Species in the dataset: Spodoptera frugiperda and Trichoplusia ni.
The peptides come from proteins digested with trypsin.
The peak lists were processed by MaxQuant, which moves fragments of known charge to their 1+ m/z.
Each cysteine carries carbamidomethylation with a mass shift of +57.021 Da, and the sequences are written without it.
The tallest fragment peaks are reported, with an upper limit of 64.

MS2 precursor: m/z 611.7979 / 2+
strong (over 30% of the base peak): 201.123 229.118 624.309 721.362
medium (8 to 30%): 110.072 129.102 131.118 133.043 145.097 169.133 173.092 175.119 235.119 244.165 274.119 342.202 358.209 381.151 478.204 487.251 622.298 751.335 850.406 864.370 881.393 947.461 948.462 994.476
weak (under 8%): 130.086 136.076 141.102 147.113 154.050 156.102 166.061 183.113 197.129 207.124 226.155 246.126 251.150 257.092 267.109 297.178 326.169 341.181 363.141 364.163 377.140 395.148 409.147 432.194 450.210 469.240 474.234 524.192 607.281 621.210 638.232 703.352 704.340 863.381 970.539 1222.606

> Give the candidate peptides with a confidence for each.
1) DIICPHENPK, probability 99%

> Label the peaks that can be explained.
| m/z | ion |
|---|---|
| 110.072 | imm H |
| 129.102 | y1-18 |
| 130.086 | y1-17 |
| 133.043 | imm C(cam) |
| 147.113 | y1 |
| 201.123 | a2 |
| 207.124 | internal PH-28 |
| 226.155 | y2-18 |
| 229.118 | b2 |
| 235.119 | internal PH |
| 244.165 | y2 |
| 267.109 | internal HE |
| 341.181 | y3-17 |
| 342.202 | b3 |
| 358.209 | y3 |
| 363.141 | internal HEN-18 |
| 364.163 | internal PHE |
| 381.151 | internal HEN |
| 395.148 | internal CPH |
| 432.194 | y7-18^2+ |
| 469.240 | y4-18 |
| 478.204 | internal PHEN |
| 487.251 | y4 |
| 524.192 | internal CPHE |
| 607.281 | y5-17 |
| 624.309 | y5 |
| 703.352 | y6-18 |
| 704.340 | y6-17 |
| 721.362 | y6 |
| 863.381 | y7-18 |
| 864.370 | y7-17 |
| 881.393 | y7 |
| 994.476 | y8 |

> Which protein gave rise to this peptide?
Alkylated DNA repair protein alkB homolog 8 (LOC118263392, A0A9R0F4A7, Spodoptera frugiperda), residues 117 to 126.

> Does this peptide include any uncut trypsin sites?
Zero.

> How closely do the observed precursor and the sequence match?
A theoretical m/z of 611.7979 puts the error at 0.0 ppm.